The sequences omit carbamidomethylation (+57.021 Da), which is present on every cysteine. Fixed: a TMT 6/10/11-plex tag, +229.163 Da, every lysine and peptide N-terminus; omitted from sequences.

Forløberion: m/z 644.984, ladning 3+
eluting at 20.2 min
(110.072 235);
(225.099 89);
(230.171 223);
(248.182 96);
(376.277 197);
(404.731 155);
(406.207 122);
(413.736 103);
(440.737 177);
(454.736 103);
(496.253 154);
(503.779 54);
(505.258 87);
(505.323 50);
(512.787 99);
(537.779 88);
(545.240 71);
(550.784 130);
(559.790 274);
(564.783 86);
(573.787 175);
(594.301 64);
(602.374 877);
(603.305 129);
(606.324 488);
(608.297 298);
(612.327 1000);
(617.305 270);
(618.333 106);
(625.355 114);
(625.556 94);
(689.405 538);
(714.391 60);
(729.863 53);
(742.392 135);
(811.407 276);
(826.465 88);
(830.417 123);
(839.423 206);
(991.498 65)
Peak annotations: 376.277: y1 +K, 505.323: y2 +E, 602.374: y3 +P, 689.405: y4 +S, 826.465: y5 +H, 413.736: y5^2, 512.787: y7^2 +PT, 742.392: b5, 404.731: y5-18^2, 503.779: y7-18^2, 729.863: y12-98^2, 811.407: b6-98, 406.207: b6-98^2, 454.736: b7-98^2, 505.258: b8-98^2, 545.240: b8-18^2, 573.787: b9-98^2, 617.305: b10-98^2, 714.391: a5, 612.327: parent-98^3, 225.099: internal HS, 110.072: immonium H, 230.171: tag ion
Top candidate: FNGGHS(+79.97)PTHSPEK, high, 99%
Modifications: phosphorylation on S6
Formula: C76[13C]8H128N21[15N]2O27P
Calculated monoisotopic mass: 1931.9297 Da
Share of listed intensity explained: 65%
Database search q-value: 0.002
Organism: Homo sapiens

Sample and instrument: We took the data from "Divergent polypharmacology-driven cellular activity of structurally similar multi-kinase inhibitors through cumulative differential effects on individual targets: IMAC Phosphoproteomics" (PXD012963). Species sampled: Homo sapiens. The study compares two structurally related multi-kinase inhibitors, foretinib and cabozantinib, in lung cancer cells to explain their different anticancer activity. This dataset holds IMAC phosphoproteomics of H1155 cells treated with either drug or DMSO in duplicate, with all six samples combined in one TMT 6-plex pool and split into fractions. The proteins had been digested by trypsin. Acquisition instrument: Q Exactive.